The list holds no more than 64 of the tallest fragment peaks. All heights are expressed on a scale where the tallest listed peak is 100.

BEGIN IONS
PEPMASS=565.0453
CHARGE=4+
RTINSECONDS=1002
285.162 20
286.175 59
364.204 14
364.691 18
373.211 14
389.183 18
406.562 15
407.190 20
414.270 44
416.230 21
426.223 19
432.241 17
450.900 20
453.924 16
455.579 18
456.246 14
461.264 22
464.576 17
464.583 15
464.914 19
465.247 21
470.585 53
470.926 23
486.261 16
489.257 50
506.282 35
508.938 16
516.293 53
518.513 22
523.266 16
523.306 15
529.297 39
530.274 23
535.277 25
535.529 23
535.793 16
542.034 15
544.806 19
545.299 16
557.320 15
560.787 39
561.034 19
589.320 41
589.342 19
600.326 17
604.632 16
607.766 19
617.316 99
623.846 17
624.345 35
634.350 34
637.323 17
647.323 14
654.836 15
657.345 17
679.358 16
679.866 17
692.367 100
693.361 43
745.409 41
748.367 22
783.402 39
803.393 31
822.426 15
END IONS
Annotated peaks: b3 at 285.162, y3 at 286.175, b7-H2O 2+ at 364.204, b7-NH3 2+ at 364.691, b7 2+ at 373.211, YDK internal at 407.190, y4 at 414.270, b4 at 432.241, a5 at 461.264, b5 at 489.257, b10 2+ at 516.293, y5 at 529.297, b11-H2O 2+ at 535.793, b11 2+ at 544.806, prec-NH3 4+ at 560.787, prec-NH3 4+ isotope at 561.034, a6 at 589.320, b6 at 617.316, y6 at 692.367, b7 at 745.409, y13-NH3 2+ at 748.367, b14 2+ at 783.402, y7-NH3 at 803.393
Putative peptide: AGRFGQKTGKGWYQYDKPLG (confident)
PTMs: none
Molecular formula: C104H153N29O28
Monoisotopic mass: 2256.1440 Da
Matched intensity: 50%
Bonds covered: 11 of 19
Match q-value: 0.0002
Stretches of unproven order: A1-R3, T8-K10, W12-Q14, P18-G20

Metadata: Biological source: Mus musculus. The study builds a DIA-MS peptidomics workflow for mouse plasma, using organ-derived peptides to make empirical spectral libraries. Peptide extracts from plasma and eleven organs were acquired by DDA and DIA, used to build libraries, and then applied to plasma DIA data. No protease step here; the peptides were measured undigested. Note that the instrument was timsTOF HT.